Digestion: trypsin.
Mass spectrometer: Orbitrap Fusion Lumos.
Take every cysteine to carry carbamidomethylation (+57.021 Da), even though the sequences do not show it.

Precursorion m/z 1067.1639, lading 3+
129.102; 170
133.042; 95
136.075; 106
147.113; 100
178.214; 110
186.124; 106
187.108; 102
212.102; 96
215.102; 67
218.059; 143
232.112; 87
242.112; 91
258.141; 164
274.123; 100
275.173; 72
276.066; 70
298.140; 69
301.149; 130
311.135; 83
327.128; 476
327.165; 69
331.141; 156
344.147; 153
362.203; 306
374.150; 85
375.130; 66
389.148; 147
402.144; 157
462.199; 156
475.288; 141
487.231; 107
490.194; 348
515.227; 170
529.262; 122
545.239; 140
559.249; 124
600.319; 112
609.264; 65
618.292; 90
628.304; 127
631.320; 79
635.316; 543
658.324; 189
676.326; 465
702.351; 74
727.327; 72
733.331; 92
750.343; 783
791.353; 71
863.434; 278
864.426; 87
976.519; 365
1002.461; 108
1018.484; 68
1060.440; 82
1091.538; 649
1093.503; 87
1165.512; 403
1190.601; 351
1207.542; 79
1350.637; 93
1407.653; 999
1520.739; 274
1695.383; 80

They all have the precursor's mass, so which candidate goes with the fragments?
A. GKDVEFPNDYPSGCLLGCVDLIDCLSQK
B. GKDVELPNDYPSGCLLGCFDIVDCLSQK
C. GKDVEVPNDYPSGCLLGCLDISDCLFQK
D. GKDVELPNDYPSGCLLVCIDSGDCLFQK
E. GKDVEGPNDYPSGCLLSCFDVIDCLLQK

Candidate A: GKDVEFPNDYPSGCLLGCVDLIDCLSQK. b and y ions that find a matching peak: 19 for A, 10 for B, 5 for C, 6 for D and 5 for E.

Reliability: 99%
Peak assignments:
129.102  y1-18
133.042  immonium C(cam)
136.075  immonium Y
147.113  y1
186.124  b2
187.108  DV-28 internal
212.102  PN internal
215.102  DV internal
218.059  GC internal
242.112  PSG internal
258.141  y2-17
274.123  CL internal
275.173  y2
276.066  DC internal
301.149  b3
327.128  PND internal
331.141  GCL internal
344.147  DVE internal
362.203  y3
375.130  CVD internal
389.148  IDC internal
402.144  PSGC internal
475.288  y4
490.194  PNDY internal
515.227  PSGCL internal
529.262  b5
618.292  y5-17
635.316  y5
658.324  b6-18
676.326  b6
750.343  y6
863.434  y7
976.519  y8
1002.461  b9
1091.538  y9
1165.512  b10
1190.601  y10
1350.637  y11
1407.653  y12
1520.739  y13